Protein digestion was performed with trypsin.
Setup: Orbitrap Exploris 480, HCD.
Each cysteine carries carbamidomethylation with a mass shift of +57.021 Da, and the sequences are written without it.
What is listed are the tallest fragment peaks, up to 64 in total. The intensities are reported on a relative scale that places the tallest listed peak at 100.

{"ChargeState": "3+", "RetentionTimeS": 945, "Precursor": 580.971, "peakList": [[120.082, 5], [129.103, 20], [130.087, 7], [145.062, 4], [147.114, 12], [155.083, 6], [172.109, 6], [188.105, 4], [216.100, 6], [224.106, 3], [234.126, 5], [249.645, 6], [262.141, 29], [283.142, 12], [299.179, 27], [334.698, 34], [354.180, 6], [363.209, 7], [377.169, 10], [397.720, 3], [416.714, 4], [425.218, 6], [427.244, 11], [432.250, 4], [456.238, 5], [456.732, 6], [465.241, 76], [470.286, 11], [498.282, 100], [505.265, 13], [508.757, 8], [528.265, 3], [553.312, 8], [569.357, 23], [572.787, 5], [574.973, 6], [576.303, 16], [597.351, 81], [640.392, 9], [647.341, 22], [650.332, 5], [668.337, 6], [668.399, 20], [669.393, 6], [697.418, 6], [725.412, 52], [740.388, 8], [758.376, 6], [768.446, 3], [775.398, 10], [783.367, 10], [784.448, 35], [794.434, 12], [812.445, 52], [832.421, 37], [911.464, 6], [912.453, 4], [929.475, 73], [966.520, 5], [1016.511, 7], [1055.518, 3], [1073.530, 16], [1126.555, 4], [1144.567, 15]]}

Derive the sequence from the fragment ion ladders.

The neutral mass is 1739.891 Da for the 3+ precursor at m/z 580.971.

The y-ion series, read from the C-terminus, with a start of 19.018 (water plus a proton):
y1 147.114: +128.096 = K
y2 262.141: +115.027 = D
y3 377.169: +115.028 = D
y4 505.265: +128.096 = K
y5 576.303: +71.038 = A
y6 647.341: +71.038 = A
y7 775.398: +128.057 = Q
y8 832.421: +57.023 = G
y9 929.475: +97.054 = P
y10 1016.511: +87.036 = S
y11 1073.530: +57.019 = G
y12 1144.567: +71.037 = A
Step from the final y ion to the whole peptide (MH+): 596.33 = a gap, not read here

Reading the b ions from the N-terminus, with a proton (1.007) as the start:
b? 427.244: +426.237 = a gap, not read here
b? 498.282: +71.038 = A
b? 597.351: +99.069 = V
b? 725.412: +128.061 = a gap that fits Q, or A + G (order open)
b? 812.445: +87.033 = S
b? 966.520: +154.075 = a gap that fits G + P (order open)

These steps get as far as <426.237>AVAGSPGQAAKDDK, leaving the gaps open.

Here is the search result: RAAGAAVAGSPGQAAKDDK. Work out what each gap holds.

426.237 Da is RAAGA, whose residues add up to 426.234.
Calculated mass 1739.891 Da; observed 1739.891 Da.

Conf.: 99%
Explained peaks:
b_6 498.282
b_7 597.351
y_9^2 465.241
y_9 929.475
b_9 725.412
b_10 812.445
y_8 832.421
a_10 784.448
b_8^2 334.698
y_2 262.141
a_7 569.357
y_6 647.341
y_1-H2O 129.103
y_11 1073.530
y_5 576.303
y_12 1144.567
y_4 505.265
internal PGQ 283.142
b_10-H2O 794.434
y_1 147.114
a_6 470.286
b_5 427.244
y_3 377.169
y_7 775.398
b_17^2 740.388
y_10^2 508.757
internal PGQAAK 553.312
y_1-NH3 130.087
b_9^2 363.209
y_10 1016.511
y_7-NH3 758.376
b_6^2 249.645
internal PGQA 354.180
y_9-NH3^2 456.732
internal PGQAA 425.218
precursor-H2O^3 574.973
y_9-H2O 911.464
internal AGS 216.100
a_9 697.418
internal PG 155.083
y_9-H2O^2 456.238
y_12^2 572.787
b_12 966.520
y_12-H2O 1126.555
internal GS 145.062
y_8^2 416.714
y_9-NH3 912.453
y_11-H2O 1055.518
b_10-H2O^2 397.720
y_11-H2O^2 528.265